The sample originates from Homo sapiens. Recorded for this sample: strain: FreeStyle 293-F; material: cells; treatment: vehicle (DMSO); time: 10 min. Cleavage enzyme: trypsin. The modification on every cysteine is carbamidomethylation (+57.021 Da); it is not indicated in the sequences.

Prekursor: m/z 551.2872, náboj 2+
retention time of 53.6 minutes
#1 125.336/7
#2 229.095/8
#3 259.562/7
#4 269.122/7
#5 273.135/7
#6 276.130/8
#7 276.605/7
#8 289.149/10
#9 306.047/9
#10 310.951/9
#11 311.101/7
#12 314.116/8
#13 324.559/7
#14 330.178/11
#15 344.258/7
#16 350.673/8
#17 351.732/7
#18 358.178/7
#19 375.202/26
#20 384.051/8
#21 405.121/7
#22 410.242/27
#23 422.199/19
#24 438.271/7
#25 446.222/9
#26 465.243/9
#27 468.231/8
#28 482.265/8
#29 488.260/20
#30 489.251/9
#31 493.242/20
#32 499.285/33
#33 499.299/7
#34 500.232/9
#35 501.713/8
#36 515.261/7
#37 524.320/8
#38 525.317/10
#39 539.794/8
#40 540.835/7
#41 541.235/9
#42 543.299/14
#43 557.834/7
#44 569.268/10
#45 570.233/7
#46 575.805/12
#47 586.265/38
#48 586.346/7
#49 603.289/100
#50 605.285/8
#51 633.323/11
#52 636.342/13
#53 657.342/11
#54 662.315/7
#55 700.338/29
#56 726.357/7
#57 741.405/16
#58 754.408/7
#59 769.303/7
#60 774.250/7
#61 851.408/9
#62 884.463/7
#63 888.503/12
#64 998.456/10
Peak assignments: y3 at 289.149, y5 at 499.285, b3 at 375.202, b4 at 489.251, b5 at 603.289, b6 at 700.338, b8 at 884.463, y5-NH3 at 482.265, b3-NH3 at 358.178, b5-NH3 at 586.265
Candidate peptides:
* NFINNPLAQA, probability 0.99
PTMs: none
Theoretical neutral mass: 1100.5615 Da
Matched intensity: 34%
Bonds covered: 6 of 9
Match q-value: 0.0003
Termini: one end was not made by the enzyme